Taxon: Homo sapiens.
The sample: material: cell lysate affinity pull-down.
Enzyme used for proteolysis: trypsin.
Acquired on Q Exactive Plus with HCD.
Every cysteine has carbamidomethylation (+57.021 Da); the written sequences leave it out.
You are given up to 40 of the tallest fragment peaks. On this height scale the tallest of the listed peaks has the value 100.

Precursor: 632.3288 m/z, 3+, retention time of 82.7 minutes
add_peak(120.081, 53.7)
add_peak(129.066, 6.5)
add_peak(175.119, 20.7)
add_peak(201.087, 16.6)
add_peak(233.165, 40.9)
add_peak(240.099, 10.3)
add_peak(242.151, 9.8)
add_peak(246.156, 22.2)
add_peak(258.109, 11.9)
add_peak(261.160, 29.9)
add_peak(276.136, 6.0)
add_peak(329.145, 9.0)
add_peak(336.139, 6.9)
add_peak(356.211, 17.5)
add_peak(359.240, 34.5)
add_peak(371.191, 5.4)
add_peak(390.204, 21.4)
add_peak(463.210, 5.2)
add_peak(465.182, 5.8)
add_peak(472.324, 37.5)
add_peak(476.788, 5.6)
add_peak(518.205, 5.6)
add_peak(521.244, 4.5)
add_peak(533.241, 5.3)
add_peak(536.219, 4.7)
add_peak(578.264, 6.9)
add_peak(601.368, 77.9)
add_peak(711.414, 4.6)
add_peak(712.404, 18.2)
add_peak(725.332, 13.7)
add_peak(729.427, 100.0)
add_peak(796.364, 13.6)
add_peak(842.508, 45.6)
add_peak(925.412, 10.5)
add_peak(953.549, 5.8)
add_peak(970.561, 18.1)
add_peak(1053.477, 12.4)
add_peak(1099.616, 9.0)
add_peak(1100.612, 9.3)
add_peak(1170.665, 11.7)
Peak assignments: 120.081 is immonium F | 175.119 is y1 | 201.087 is internal AE | 233.165 is a2 | 240.099 is internal EQ-H2O | 242.151 is internal QL | 246.156 is y2 | 258.109 is internal EQ | 261.160 is b2 | 276.136 is internal GFA | 329.145 is internal AEQ | 336.139 is internal MGF | 356.211 is y6-H2O²⁺ | 359.240 is y3 | 371.191 is internal EQL | 390.204 is b3 | 465.182 is internal FEMG | 472.324 is y4 | 476.788 is y8-H2O²⁺ | 521.244 is b4 | 578.264 is b5 | 601.368 is y5 | 711.414 is y6-H2O | 712.404 is y6-NH3 | 725.332 is b6 | 729.427 is y6 | 796.364 is b7 | 842.508 is y7 | 925.412 is b8 | 953.549 is y8-NH3 | 970.561 is y8 | 1053.477 is b9 | 1099.616 is y9 | 1100.612 is y9 iso1
Best match: LFEMGFAEQLQEIIAR
Confidence: confident, 99%
Modifications: none | Chemical formula: C86H135N21O25S | Theoretical neutral mass: 1893.9659 Da | Precursor error: -0.7 ppm | Matched intensity: 95% | Bonds covered: 14 of 15 | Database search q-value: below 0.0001 | Protein match: ATP-dependent RNA helicase DDX54 (DDX54, Q8TDD1) | Residues: 252-267 | Taxon: Homo sapiens | Stretches of unproven order: L1-F2